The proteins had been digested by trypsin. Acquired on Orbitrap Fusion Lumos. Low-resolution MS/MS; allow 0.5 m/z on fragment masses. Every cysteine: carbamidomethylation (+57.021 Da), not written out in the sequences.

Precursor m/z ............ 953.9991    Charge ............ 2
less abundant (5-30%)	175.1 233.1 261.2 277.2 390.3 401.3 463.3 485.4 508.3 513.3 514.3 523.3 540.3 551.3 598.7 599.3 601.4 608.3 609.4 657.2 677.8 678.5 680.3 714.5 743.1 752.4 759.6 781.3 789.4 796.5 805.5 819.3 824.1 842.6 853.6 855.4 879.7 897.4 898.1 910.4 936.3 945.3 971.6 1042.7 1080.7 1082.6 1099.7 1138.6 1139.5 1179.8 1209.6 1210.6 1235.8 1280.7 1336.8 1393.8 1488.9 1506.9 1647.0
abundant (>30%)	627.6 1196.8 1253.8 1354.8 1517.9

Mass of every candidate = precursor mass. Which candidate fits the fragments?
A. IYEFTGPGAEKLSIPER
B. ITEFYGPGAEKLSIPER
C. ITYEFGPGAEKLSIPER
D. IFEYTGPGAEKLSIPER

Choice D, IFEYTGPGAEKLSIPER. For the b and y ions, the match counts are 20 for A, 17 for B, 17 for C and 25 for D.

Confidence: confident
Identified fragments: 175.1 is y1 | 401.3 is y3 | 514.3 is y4 | 601.4 is y5 | 714.5 is y6 | 842.6 is y7 | 971.6 is y8 | 1042.7 is y9 | 1099.7 is y10 | 1196.8 is y11 | 1253.8 is y12 | 627.6 is y12^2 | 1354.8 is y13 | 677.8 is y13^2 | 1517.9 is y14 | 759.6 is y14^2 | 1647.0 is y15 | 824.1 is y15^2 | 897.4 is y16^2 | 261.2 is b2 | 390.3 is b3 | 1393.8 is b13 | 1506.9 is b14 | 1082.6 is y10-NH3 | 1179.8 is y11-NH3 | 1235.8 is y12-H2O | 1336.8 is y13-H2O | 1488.9 is b14-H2O | 233.1 is a2 | 945.3 is precursor-H2O^2